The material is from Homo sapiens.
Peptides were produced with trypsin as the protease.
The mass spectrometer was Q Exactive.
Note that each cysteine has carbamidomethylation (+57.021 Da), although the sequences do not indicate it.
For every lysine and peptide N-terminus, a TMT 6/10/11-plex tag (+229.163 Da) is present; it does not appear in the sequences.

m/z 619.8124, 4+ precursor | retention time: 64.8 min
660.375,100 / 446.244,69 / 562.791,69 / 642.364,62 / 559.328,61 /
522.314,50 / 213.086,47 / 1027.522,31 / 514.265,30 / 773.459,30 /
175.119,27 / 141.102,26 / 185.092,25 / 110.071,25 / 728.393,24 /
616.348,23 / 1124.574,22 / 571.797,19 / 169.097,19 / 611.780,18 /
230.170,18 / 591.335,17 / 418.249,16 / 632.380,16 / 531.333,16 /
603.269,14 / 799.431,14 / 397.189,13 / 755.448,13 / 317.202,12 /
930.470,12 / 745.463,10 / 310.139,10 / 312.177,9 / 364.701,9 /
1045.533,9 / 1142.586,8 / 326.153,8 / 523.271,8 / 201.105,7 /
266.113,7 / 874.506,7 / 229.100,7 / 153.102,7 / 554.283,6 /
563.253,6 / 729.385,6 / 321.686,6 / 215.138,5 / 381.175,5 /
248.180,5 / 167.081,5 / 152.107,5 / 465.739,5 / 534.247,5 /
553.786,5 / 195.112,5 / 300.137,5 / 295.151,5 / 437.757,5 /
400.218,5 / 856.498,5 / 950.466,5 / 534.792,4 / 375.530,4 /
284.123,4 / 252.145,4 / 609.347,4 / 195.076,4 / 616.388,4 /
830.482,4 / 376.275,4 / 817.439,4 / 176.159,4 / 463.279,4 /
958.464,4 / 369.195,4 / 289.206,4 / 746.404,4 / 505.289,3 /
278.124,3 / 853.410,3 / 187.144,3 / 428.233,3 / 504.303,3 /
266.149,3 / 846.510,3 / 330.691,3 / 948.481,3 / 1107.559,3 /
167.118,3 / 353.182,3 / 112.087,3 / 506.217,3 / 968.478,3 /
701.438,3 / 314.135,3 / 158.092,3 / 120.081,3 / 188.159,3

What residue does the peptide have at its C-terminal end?
Arginine, symbol R.

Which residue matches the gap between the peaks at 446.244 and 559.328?
Gap of 113.084 observed, consistent with residue mass 113.084 for leucine or isoleucine (L/I).

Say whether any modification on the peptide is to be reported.
Yes, the peptide carries phosphorylation on S16.

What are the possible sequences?
SELTLTPDPAPPMAHS[Phospho]PLHR [high, 99%]

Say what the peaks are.
110.07: imm. H, 112.09: imm. R-NH3, 141.10: int PA-CO, 158.09: y1-NH3, 167.12: int PP-CO, 169.10: int PA, 175.12: y1, 185.09: int PD-CO, 187.14: int LT-CO, 195.11: int PP, 201.11: int PM-CO, 213.09: int PD, 215.14: int LT, 229.10: int PM, 230.17: tag ion, 266.15: int PAP, 284.12: int DPA, 289.21: a1, 295.15: y2-NH3, 300.14: int PMA, 310.14: int PDP, 312.18: y2, 314.14: int TPD, 317.20: b1, 326.15: int PPM, 364.70: y6-H3PO4(2+), 381.18: int PDPA, 397.19: int APPM, 400.22: y7-H3PO4(2+), 418.25: a2, 428.23: b2-H2O, 446.24: b2, 465.74: y8-H3PO4(2+), 504.30: y4-H2O, 505.29: y4-NH3, 506.22: y8-NH3(2+), 514.27: y9-H3PO4(2+), 522.31: y4, 531.33: a3, 534.25: int PPMAH, 559.33: b3, 562.79: y10-H3PO4(2+), 563.25: y9(2+), 591.34: y5-H3PO4, 603.27: y10-NH3(2+), 611.78: y10(2+), 632.38: a4, 642.36: b4-H2O, 660.38: b4, 728.39: y6-H3PO4, 745.46: a5, 755.45: b5-H2O, 773.46: b5, 799.43: y7-H3PO4, 846.51: a6, 856.50: b6-H2O, 874.51: b6, 930.47: y8-H3PO4, 1027.52: y9-H3PO4, 1124.57: y10-H3PO4

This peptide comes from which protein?
Sphingosine kinase 2 (SPHK2, Q9NRA0), residues 399 to 418.